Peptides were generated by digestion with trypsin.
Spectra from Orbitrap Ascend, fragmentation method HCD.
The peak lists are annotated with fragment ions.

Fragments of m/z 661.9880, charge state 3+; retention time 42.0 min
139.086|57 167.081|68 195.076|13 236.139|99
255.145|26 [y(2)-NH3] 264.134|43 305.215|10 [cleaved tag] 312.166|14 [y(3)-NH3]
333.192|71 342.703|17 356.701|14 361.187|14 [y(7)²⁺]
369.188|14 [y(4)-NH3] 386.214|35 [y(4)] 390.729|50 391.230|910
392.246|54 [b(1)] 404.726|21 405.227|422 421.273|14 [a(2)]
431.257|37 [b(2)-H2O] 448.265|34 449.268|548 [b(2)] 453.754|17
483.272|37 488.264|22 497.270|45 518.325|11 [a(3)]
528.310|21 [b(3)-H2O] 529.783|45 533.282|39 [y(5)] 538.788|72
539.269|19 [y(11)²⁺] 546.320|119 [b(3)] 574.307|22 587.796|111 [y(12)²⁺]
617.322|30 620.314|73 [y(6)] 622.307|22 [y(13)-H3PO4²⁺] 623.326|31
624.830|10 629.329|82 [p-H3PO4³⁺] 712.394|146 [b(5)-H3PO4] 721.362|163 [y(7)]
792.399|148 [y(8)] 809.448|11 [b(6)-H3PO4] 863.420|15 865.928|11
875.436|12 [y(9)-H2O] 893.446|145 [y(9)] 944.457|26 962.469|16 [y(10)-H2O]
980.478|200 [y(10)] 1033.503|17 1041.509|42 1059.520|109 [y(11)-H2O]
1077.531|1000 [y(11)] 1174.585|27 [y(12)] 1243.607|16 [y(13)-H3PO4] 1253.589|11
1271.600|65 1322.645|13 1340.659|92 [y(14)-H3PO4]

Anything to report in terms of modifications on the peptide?
Yes. Modification(s): a TMTpro tag on the N-terminus and phosphorylation on S5.

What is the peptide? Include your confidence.
(tmtpro)-SGPPS(ph)PPSTATSFGGPR - 99%

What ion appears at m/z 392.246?
m/z 392.246 corresponds to b(1), i.e. the first residue (S), charge 1+.

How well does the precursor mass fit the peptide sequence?
Computed m/z 661.9881, giving -0.1 ppm error.

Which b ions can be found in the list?
b1, b2 and b3.